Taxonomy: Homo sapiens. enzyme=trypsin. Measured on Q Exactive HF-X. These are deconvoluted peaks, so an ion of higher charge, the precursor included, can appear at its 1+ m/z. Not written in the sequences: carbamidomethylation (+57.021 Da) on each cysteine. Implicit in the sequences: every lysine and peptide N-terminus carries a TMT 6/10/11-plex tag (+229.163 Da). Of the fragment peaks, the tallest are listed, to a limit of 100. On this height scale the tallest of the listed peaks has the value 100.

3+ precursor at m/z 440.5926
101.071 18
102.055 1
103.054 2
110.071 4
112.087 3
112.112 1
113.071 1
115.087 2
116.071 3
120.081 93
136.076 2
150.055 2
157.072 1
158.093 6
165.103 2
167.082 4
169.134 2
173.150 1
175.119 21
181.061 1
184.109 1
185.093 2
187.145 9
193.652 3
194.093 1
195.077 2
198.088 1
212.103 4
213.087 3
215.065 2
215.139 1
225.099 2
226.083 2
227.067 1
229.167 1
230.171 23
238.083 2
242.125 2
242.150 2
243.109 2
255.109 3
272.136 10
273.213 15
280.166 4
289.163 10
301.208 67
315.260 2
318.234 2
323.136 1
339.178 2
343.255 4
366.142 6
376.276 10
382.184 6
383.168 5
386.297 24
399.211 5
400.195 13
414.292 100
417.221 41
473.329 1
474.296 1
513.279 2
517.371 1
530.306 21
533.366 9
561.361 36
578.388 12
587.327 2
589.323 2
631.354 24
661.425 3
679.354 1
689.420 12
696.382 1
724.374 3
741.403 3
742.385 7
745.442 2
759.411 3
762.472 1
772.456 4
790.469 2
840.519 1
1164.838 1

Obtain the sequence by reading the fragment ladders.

With a charge of 3+, the precursor at m/z 440.5926 amounts to 1318.756 Da as a neutral molecule.

y series, C-terminal end first, starting from the mass of water plus a proton (19.018):
y1 175.119: +156.101 = R
y2 289.163: +114.044 = N
y3 417.221: +128.058 = Q
y4 530.306: +113.085 = L/I
y5 631.354: +101.048 = T
y6 759.411: +128.057 = Q
Final y -> MH+: 560.35 = an unassigned stretch

b series, read from the N-terminus, beginning at a proton (1.007):
b1 301.208: +300.201 = A with the terminal +229.16
b2 414.292: +113.084 = L/I
b3 561.361: +147.069 = F
b4 689.420: +128.059 = Q
b5 790.469: +101.049 = T

For the matched peptide, AIFQTIQNR, the calculated mass is 1318.756 Da. The masses do not tell L from I, so that choice is not read from the ladders.

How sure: secure, 99%
Interpreted peaks: 101.071: immonium Q; 112.087: immonium R-NH3; 120.081: immonium F; 158.093: y(1)-NH3; 175.119: y(1); 187.145: internal TI-CO; 215.139: internal TI; 230.171: cleaved tag; 242.150: internal IQ; 243.109: internal QN; 272.136: y(2)-NH3; 273.213: a(1); 289.163: y(2); 301.208: b(1); 386.297: a(2); 399.211: y(3)-H2O; 400.195: y(3)-NH3; 414.292: b(2); 417.221: y(3); 513.279: y(4)-NH3; 530.306: y(4); 533.366: a(3); 561.361: b(3); 631.354: y(5); 661.425: a(4); 689.420: b(4); 741.403: y(6)-H2O; 742.385: y(6)-NH3; 759.411: y(6); 762.472: a(5); 772.456: b(5)-H2O; 790.469: b(5)